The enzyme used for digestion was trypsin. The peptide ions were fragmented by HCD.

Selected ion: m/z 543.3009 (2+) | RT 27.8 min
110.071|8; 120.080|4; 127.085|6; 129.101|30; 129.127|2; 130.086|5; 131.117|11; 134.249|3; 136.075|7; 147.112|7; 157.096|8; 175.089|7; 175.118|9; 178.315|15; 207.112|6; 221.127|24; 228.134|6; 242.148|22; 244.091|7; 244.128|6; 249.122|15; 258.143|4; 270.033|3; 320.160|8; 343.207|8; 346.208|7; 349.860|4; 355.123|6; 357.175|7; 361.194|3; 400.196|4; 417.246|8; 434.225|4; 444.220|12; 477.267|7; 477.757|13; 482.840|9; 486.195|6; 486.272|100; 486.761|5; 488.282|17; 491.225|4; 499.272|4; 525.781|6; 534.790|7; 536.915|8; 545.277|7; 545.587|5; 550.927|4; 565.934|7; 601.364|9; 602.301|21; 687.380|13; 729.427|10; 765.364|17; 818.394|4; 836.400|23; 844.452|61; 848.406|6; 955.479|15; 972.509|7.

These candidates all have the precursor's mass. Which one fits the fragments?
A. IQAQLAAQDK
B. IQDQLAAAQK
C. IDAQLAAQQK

Chosen: B (IQDQLAAAQK). b and y ions matched: 5 for A, 11 for B and 3 for C.

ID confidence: 99%
Ions assigned: 129.101 is y1-H2O; 130.086 is y1-NH3; 147.112 is y1; 242.148 is b2; 258.143 is y2-NH3; 346.208 is y3; 357.175 is b3; 417.246 is y4; 477.757 is y9-H2O++; 486.761 is y9++; 488.282 is y5; 534.790 is precursor-NH3++; 601.364 is y6; 729.427 is y7; 844.452 is y8; 955.479 is y9-NH3; 972.509 is y9